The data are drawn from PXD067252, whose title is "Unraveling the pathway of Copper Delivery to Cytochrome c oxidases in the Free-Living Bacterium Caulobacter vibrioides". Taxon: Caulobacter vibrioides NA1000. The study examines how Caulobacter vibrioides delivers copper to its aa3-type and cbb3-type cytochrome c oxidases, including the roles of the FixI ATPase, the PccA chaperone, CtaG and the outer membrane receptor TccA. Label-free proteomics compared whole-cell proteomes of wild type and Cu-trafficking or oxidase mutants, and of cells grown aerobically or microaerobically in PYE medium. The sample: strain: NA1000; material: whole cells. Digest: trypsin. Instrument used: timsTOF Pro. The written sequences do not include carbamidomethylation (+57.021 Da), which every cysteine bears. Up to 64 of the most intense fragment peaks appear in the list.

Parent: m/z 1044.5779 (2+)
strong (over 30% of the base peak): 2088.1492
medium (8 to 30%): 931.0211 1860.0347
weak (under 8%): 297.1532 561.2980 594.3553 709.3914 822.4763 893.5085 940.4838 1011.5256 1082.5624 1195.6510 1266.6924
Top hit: VEPGAALALALAAHELGTNAAK (prob. 0.90)
PTMs: none
Elemental formula: C92H154N26O29
Calculated mass: 2087.1375 Da
Precursor error: +1.8 ppm
Explained intensity: 92%
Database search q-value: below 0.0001
Protein match: histidine kinase (CCNA_03143, A0A0H3CBI6)
Residues whose order the peaks leave open: V1-E2, P3-A8, H14-L16, G17-K22
Annotation:
| m/z | ion |
|---|---|
| 561.2980 | y6 |
| 940.4838 | y9 |
| 1011.5256 | y10 |
| 1082.5624 | y11 |
| 1195.6510 | y12 |
| 1266.6924 | y13 |
| 1860.0347 | y20 |
| 709.3914 | b8 |
| 822.4763 | b9 |
| 893.5085 | b10 |
| 2088.1492 | p |